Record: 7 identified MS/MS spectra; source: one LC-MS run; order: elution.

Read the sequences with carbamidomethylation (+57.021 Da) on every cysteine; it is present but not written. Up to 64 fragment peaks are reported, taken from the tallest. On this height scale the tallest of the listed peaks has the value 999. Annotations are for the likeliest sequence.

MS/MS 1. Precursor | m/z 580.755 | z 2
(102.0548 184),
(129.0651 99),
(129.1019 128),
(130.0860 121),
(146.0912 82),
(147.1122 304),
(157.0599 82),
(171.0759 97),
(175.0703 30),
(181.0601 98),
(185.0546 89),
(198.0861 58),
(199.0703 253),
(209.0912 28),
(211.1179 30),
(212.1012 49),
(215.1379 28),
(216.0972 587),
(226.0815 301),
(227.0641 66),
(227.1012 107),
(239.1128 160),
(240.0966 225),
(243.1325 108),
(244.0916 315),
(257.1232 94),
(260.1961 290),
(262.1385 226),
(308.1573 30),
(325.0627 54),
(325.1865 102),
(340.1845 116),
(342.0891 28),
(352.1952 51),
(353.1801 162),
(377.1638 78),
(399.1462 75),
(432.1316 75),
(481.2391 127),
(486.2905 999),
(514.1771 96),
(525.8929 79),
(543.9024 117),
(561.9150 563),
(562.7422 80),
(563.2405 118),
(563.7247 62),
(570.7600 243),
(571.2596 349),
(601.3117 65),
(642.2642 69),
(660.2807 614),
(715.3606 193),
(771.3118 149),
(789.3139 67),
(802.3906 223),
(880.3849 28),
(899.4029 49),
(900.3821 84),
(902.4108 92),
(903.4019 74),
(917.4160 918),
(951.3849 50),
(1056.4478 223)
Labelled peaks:
147.1122 → y1 +K
260.1961 → y2 +L
486.2905 → y4 +PE
601.3117 → y5 +D
715.3606 → y6 +N
802.3906 → y7 +S
917.4160 → y8 +N[Deamidated]
244.0916 → b2 +NE
129.1019 → y1-H2O
130.0860 → y1-NH3
899.4029 → y8-H2O
226.0815 → b2-H2O
227.0641 → b2-NH3
342.0891 → b3-NH3
216.0972 → a2
209.0912 → internal-PE-H2O
215.1379 → internal-EL-CO
227.1012 → internal-PE
243.1325 → internal-EL
340.1845 → internal-PEL
432.1316 → internal-N[Deamidated]SND
102.0548 → immonium E
Suggested sequence: NEN[Deamidated]SNDPELK
P(correct): 0.99
PTMs: deamidation on N3
Taxon: Homo sapiens
Measured neutral mass: 1159.495 Da

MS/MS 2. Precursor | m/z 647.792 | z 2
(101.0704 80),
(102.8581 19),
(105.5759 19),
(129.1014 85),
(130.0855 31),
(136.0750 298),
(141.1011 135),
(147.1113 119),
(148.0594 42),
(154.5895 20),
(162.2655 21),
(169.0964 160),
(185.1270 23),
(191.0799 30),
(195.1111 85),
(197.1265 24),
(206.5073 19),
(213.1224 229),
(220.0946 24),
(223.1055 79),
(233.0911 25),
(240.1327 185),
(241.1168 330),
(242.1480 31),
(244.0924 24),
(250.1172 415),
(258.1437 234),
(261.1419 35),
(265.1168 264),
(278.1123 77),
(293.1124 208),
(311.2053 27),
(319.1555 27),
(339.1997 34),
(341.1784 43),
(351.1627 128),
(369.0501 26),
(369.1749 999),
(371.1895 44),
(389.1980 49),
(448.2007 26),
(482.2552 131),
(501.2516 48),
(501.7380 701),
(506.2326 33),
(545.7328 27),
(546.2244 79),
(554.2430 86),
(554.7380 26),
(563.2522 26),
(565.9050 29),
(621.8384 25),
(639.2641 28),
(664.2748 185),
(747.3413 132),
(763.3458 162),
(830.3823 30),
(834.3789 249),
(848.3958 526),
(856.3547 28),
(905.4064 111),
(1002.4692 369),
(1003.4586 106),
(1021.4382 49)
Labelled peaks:
147.1113 → y1 +K
319.1555 → y3 +GD
448.2007 → y4 +Q[Deamidated]
664.2748 → y6 +SE
763.3458 → y7 +V
834.3789 → y8 +A
905.4064 → y9 +A
1002.4692 → y10 +P
501.7380 → y10²⁺
293.1124 → b2 +YE
129.1014 → y1-H2O
130.0855 → y1-NH3
265.1168 → a2
240.1327 → internal-PAA
242.1480 → internal-AAV
258.1437 → internal-AVS
339.1997 → internal-PAAV
369.1749 → internal-EPAA
136.0750 → immonium Y
Suggested sequence: YEPAAVSEQ[Deamidated]GDK
P(correct): 0.99
PTMs: deamidation on Q9
Taxon: Homo sapiens
Measured neutral mass: 1293.569 Da

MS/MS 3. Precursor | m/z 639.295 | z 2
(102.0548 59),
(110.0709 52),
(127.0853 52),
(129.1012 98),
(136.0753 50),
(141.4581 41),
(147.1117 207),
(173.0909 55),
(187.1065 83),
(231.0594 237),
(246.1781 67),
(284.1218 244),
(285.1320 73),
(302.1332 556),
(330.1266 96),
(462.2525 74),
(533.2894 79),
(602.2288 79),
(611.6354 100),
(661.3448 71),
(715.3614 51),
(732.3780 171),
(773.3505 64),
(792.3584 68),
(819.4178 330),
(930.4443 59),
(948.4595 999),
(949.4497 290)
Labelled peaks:
147.1117 → y1 +K
246.1781 → y2 +V
462.2525 → y4 +SE
533.2894 → y5 +A
661.3448 → y6 +Q
732.3780 → y7 +A
819.4178 → y8 +S
948.4595 → y9 +E
231.0594 → b2 +DN[Deamidated]
330.1266 → b3 +V
129.1012 → y1-H2O
715.3614 → y7-NH3
930.4443 → y9-H2O
302.1332 → a3
102.0548 → immonium E
Suggested sequence: DN[Deamidated]VESAQASEVK
P(correct): 0.99
PTMs: deamidation on N2
Taxon: Homo sapiens
Measured neutral mass: 1276.575 Da

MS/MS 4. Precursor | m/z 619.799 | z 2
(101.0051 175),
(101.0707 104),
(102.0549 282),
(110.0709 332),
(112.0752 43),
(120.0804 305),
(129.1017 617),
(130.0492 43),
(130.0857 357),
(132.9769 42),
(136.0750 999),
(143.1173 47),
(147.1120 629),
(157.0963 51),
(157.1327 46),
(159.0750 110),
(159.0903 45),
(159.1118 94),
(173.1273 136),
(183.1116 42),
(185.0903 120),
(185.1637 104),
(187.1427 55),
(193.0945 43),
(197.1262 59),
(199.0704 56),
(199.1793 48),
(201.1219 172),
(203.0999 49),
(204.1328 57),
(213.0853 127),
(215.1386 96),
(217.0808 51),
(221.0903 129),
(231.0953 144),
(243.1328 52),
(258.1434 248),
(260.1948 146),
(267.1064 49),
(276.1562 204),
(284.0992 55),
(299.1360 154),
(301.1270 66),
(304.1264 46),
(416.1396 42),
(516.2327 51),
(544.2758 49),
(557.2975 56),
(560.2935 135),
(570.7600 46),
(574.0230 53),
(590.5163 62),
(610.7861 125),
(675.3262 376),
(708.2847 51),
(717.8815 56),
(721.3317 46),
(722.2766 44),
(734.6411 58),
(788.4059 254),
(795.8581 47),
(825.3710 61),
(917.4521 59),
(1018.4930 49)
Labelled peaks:
147.1120 → y1 +K
260.1948 → y2 +L
560.2935 → y5 +QGD
675.3262 → y6 +N[Deamidated]
788.4059 → y7 +L
917.4521 → y8 +E
1018.4930 → y9 +T
221.0903 → b2 +YG
129.1017 → y1-H2O
130.0857 → y1-NH3
304.1264 → b3-H2O
193.0945 → a2
610.7861 → prec-H2O²⁺
416.1396 → internal-N[Deamidated]QGD
101.0707 → immonium Q
102.0549 → immonium E
136.0750 → immonium Y
Suggested sequence: YGTELN[Deamidated]QGDLK
P(correct): 0.95
PTMs: deamidation on N6
Taxon: Homo sapiens
Measured neutral mass: 1237.583 Da

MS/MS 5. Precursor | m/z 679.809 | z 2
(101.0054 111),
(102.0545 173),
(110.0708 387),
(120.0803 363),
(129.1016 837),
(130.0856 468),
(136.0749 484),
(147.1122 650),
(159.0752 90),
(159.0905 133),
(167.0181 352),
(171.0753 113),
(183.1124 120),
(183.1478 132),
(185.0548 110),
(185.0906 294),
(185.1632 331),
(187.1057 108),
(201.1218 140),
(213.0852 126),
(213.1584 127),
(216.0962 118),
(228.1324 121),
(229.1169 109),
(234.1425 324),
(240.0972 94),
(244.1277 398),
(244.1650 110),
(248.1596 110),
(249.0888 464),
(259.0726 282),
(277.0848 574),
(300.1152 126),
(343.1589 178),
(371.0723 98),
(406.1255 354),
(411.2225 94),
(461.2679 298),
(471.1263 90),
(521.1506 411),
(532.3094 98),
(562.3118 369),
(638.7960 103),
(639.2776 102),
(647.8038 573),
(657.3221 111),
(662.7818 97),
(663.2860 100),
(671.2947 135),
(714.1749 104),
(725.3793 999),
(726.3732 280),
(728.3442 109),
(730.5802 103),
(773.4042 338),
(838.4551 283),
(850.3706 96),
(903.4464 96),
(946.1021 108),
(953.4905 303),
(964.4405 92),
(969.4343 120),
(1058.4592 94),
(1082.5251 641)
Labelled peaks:
147.1122 → y1 +K
234.1425 → y2 +S
461.2679 → y4 +NL
562.3118 → y5 +T
725.3793 → y6 +Y
838.4551 → y7 +I
953.4905 → y8 +D
1082.5251 → y9 +E
277.0848 → b2 +M[Oxidation]E
406.1255 → b3 +E
521.1506 → b4 +D
129.1016 → y1-H2O
130.0856 → y1-NH3
411.2225 → y7-NH3²⁺
213.0852 → b2-CH4SO
259.0726 → b2-H2O
249.0888 → a2
647.8038 → prec-CH4SO²⁺
671.2947 → prec-NH3²⁺
183.1124 → internal-LS-H2O
201.1218 → internal-LS
216.0962 → internal-TN
228.1324 → internal-NL
229.1169 → internal-DI
102.0545 → immonium E
136.0749 → immonium Y
Suggested sequence: M[Oxidation]EEDIYTNLSK
P(correct): 0.99
PTMs: oxidation on M1
Taxon: Homo sapiens
Measured neutral mass: 1357.603 Da

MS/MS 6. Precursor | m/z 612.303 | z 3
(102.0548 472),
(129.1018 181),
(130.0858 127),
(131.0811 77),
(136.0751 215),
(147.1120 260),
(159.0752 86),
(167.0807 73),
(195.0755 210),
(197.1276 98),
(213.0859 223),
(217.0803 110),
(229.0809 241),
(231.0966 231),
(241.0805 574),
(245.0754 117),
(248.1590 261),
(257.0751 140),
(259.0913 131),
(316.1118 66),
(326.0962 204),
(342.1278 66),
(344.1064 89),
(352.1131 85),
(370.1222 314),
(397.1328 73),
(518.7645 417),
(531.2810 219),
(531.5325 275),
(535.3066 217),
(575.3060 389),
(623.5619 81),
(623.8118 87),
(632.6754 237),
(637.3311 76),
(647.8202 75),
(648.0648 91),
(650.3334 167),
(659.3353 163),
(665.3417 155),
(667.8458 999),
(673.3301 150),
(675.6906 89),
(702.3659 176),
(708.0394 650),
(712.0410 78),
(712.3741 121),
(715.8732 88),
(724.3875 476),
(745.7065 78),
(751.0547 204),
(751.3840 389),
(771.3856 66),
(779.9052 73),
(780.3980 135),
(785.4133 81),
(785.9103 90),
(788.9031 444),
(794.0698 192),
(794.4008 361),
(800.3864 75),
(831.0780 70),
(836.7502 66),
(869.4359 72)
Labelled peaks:
147.1120 → y1 +K
248.1590 → y2 +T
535.3066 → y5 +SSL
650.3334 → y6 +N[Deamidated]
518.7645 → y9²⁺ +RTE
575.3060 → y10²⁺ +I
667.8458 → y12²⁺ +NA
724.3875 → y13²⁺ +L
788.9031 → y14²⁺ +E
259.0913 → b2 +EE
129.1018 → y1-H2O
130.0858 → y1-NH3
659.3353 → y12-NH3²⁺
715.8732 → y13-NH3²⁺
779.9052 → y14-H2O²⁺
780.3980 → y14-NH3²⁺
241.0805 → b2-H2O
370.1222 → b3-H2O
102.0548 → a1
231.0966 → a2
217.0803 → internal-EN[Deamidated]-CO
245.0754 → internal-EN[Deamidated]
Suggested sequence: EEELNAIRTEN[Deamidated]SSLTK
P(correct): 0.99
PTMs: deamidation on N11
Taxon: Homo sapiens
Measured neutral mass: 1833.887 Da

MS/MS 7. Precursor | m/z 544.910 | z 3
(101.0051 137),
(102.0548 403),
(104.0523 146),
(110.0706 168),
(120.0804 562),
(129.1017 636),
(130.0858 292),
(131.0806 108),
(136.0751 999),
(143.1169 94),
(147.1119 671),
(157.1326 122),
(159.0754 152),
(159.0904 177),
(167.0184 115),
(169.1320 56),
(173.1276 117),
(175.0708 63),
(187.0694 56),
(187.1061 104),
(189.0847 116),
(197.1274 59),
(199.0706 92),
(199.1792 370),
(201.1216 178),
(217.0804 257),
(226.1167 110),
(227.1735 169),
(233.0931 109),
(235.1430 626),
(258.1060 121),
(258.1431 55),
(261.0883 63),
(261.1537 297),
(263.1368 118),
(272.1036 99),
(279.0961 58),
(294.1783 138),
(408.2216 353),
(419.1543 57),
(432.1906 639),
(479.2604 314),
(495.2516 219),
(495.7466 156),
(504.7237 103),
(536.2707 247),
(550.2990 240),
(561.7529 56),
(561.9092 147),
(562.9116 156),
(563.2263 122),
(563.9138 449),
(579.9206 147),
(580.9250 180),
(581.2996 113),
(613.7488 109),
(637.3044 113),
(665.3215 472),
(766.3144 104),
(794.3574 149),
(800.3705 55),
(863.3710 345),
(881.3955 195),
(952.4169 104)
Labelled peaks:
147.1119 → y1 +K
261.1537 → y2 +N
131.0806 → y2²⁺
408.2216 → y3 +F
479.2604 → y4 +A
550.2990 → y5 +A
665.3215 → y6 +D
794.3574 → y7 +E
881.3955 → y8 +S
263.1368 → b2 +YV
129.1017 → y1-H2O
130.0858 → y1-NH3
235.1430 → a2
159.0754 → internal-GT
187.0694 → internal-DA
189.0847 → internal-SE-CO
199.0706 → internal-SE-H2O
217.0804 → internal-SE
233.0931 → internal-TM
258.1060 → internal-DAA
258.1431 → internal-VGT
261.0883 → internal-ME
419.1543 → internal-GTME
102.0548 → immonium E
104.0523 → immonium M
120.0804 → immonium F
136.0751 → immonium Y
Suggested sequence: YVGTMEASEDAAFNK
P(correct): 0.99
PTMs: none
Taxon: Homo sapiens
Measured neutral mass: 1631.708 Da

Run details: The biological material was derived from Homo sapiens. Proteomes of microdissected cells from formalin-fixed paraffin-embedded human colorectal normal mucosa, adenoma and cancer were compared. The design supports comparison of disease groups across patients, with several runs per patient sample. Sample conditions: material: colorectal tissue, microdissected cells (FFPE); clinical group: adenoma. Enzymatic digestion was performed using trypsin. Precursor fragmentation: HCD.